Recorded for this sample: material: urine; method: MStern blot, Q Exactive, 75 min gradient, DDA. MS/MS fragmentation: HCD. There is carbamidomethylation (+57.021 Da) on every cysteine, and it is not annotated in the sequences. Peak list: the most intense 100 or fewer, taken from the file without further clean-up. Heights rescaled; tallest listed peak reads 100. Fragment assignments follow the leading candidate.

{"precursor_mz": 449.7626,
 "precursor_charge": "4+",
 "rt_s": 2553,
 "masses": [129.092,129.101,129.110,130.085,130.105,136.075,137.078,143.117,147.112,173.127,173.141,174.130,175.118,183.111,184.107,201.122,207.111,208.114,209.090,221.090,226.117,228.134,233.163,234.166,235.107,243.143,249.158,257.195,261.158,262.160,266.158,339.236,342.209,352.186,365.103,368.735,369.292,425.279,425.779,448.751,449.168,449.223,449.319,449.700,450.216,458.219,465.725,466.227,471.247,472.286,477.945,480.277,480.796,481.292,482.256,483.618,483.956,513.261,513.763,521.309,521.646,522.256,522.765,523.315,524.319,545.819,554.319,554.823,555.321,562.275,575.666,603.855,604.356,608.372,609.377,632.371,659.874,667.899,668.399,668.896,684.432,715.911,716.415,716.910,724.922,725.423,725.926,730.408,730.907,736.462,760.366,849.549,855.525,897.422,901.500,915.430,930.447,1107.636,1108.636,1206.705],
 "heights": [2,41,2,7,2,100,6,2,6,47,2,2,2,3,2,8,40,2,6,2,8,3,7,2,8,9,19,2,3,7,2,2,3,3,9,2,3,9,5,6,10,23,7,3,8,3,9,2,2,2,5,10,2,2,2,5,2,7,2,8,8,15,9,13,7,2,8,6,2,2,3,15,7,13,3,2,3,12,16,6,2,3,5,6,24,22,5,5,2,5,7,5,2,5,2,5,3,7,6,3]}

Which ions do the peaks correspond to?
imm. Y at 136.08 | imm. Y M+1 at 137.08 | a2 at 207.11 | a2 M+1 at 208.11 | internal-YG at 221.09 | internal-IN at 228.13 | b2 at 235.11 | internal-NK at 243.14 | internal-KK at 257.20 | internal-NKV at 342.21 | y3 at 352.19 | y6 2+ at 368.74 | y7 2+ at 425.28 | y7 2+ M+1 at 425.78 | b8-NH3 2+ at 465.73 | b8-NH3 2+ M+1 at 466.23 | y4 at 480.28 | y8-H2O 2+ at 480.80 | y8-NH3 2+ at 481.29 | y12 3+ at 483.62 | y12 3+ M+1 at 483.96 | y13 3+ at 521.31 | y13 3+ M+1 at 521.65 | y9 2+ at 554.32 | y9 2+ M+1 at 554.82 | y9 2+ M+2 at 555.32 | y14 3+ at 575.67 | y10 2+ at 603.86 | y10 2+ M+1 at 604.36 | y5 at 608.37 | y5 M+1 at 609.38 | y11 2+ at 667.90 | y11 2+ M+1 at 668.40 | y11 2+ M+2 at 668.90 | y12-H2O 2+ at 715.91 | y12-NH3 2+ at 716.42 | y12-NH3 2+ M+1 at 716.91 | y12 2+ at 724.92 | y12 2+ M+1 at 725.42 | y12 2+ M+2 at 725.93 | y6 at 736.46 | y7 at 849.55 | b8-NH3 at 930.45 | y9 at 1107.64 | y9 M+1 at 1108.64 | y10 at 1206.71

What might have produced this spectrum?
AYINKVEELKKKYGI (prob. 0.99)

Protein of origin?
Acyl-CoA-binding protein (DBI, P07108), residues 73 to 87.